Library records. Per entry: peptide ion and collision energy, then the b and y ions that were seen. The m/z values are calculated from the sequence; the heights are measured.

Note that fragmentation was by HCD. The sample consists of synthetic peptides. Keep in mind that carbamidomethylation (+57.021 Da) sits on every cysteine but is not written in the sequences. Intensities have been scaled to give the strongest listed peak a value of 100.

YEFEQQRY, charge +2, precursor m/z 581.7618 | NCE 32
182.081,5 y1
293.113,38 b2
338.182,6 y2
435.709,2 y6^2+
440.182,3 b3
466.241,11 y3
594.299,31 y4
723.342,36 y5
870.410,100 y6
981.442,8 b7
999.453,23 y7

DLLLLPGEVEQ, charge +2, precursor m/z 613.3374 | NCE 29
147.076,32 y1
229.118,30 b2
276.119,7 y2
342.202,82 b3
375.187,4 y3
455.286,59 b4
561.251,2 y5
568.370,16 b5
658.304,100 y6
722.445,1 b7
771.388,23 y7
851.487,3 b8
884.472,3 y8
950.556,2 b9

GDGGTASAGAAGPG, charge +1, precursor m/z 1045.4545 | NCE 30
301.151,100 y4
372.188,18 y5
429.209,63 y6
459.183,18 b6
500.246,37 y7
587.278,29 y8
617.253,15 b8
658.315,13 y9
674.274,17 b9
745.311,38 b10

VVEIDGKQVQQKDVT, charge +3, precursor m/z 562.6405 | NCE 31
120.066,16 y1
199.144,79 b2
219.134,4 y2
328.187,24 b3
441.271,2 b4
462.256,15 y4
556.298,3 b5
565.812,24 y10^2+
590.314,11 y5
623.325,38 y11^2+
679.867,42 y12^2+
718.373,10 y6
734.394,15 b13^2+
741.414,2 b7
744.389,100 y13^2+
783.928,2 b14^2+
793.923,20 y14^2+
817.441,6 y7
869.473,3 b8
945.500,5 y8
1130.616,3 y10
1245.643,4 y11

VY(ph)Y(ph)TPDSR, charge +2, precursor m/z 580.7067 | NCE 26
175.119,32 y1
262.151,100 y2
343.105,82 b2
474.231,67 y4
531.172,27 y7^2+
575.278,33 y5
586.135,53 b3
687.183,42 b4
818.308,96 y6
899.262,15 b6
1061.338,63 y7

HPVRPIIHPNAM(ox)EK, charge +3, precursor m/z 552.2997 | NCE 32
147.113,15 y1
212.099,2 y3^2+
235.119,10 b2
276.155,5 y2
353.165,16 y6^2+
407.258,11 b7^2+
423.191,5 y3
475.788,23 b8^2+
494.228,3 y4
581.336,5 b10^2+
608.271,6 y5
616.854,6 b11^2+
690.372,6 b12^2+
705.324,42 y6
710.890,6 y12^2+
754.893,6 b13^2+
759.417,100 y13^2+
813.509,35 b7
842.383,5 y7
950.568,11 b8
1165.603,3 y10

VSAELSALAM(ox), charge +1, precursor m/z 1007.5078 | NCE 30
166.053,40 y1
187.108,7 b2
237.090,100 y2
258.145,15 b3
350.174,38 y3
387.187,32 b4
421.212,37 y4
500.271,31 b5
508.244,19 y5
587.304,11 b6
621.328,8 y6
658.341,61 b7
771.425,17 b8

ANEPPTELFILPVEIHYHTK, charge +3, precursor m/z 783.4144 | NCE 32
147.113,9 y1
186.087,75 b2
248.160,8 y2
315.130,28 b3
343.174,3 y5^2+
385.219,16 y3
399.716,8 y6^2+
548.283,18 y4
562.298,51 y9^2+
618.840,15 y10^2+
685.342,52 y5
748.917,3 y12^2+
798.426,59 y6
805.459,4 y13^2+
927.468,22 y7
969.030,8 y16^2+
999.478,8 b9
1017.557,66 y17^2+
1026.537,6 y8
1112.562,3 b10
1123.589,100 y9
1236.674,29 y10
1349.758,14 y11
1496.826,7 y12